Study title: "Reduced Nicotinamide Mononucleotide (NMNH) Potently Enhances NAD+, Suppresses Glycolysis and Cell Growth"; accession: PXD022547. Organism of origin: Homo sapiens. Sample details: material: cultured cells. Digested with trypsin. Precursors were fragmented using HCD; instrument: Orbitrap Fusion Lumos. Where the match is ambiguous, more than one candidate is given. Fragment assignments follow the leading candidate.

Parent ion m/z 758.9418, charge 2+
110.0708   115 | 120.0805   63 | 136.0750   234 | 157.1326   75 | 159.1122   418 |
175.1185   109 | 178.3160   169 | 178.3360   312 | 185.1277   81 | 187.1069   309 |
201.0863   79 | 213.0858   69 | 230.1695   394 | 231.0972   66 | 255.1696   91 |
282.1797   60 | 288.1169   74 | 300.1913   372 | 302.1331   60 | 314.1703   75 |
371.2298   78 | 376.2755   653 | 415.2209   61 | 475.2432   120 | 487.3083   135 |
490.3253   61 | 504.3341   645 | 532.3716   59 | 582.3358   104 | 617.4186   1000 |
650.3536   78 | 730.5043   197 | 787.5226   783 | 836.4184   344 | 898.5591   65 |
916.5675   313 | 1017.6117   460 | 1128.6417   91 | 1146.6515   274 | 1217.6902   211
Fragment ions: 376.2755 = y1 +K(tmt), 504.3341 = y2 +Q, 617.4186 = y3 +L, 730.5043 = y4 +I, 787.5226 = y5 +G, 916.5675 = y6 +E, 1017.6117 = y7 +T, 1146.6515 = y8 +E, 1217.6902 = y9 +A, 187.1069 = b2 +SV, 300.1913 = b3 +L, 371.2298 = b4 +A, 487.3083 = y2-NH3, 898.5591 = y6-H2O, 1128.6417 = y8-H2O, 282.1797 = b3-H2O, 159.1122 = a2, 157.1326 = int LA-CO, 185.1277 = int LA, 201.0863 = int AE, 213.0858 = int ET-H2O, 231.0972 = int ET, 288.1169 = int TEG, 302.1331 = int AET, 314.1703 = int LAE, 415.2209 = int LAET, 230.1695 = whole tag
Likeliest peptide: SVLAETEGILQK(tmt) [confident, 99%]
Elemental formula: C64[13C]4H118N15[15N]O22
Theoretical neutral mass: 1515.8711 Da
Error: -1.4 ppm
Explained intensity: 79%
Backbone bonds with an ion: 10 of 11
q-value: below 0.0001
Source protein: Kinectin (KTN1, Q86UP2)
Location: 1141-1152
Taxon: Homo sapiens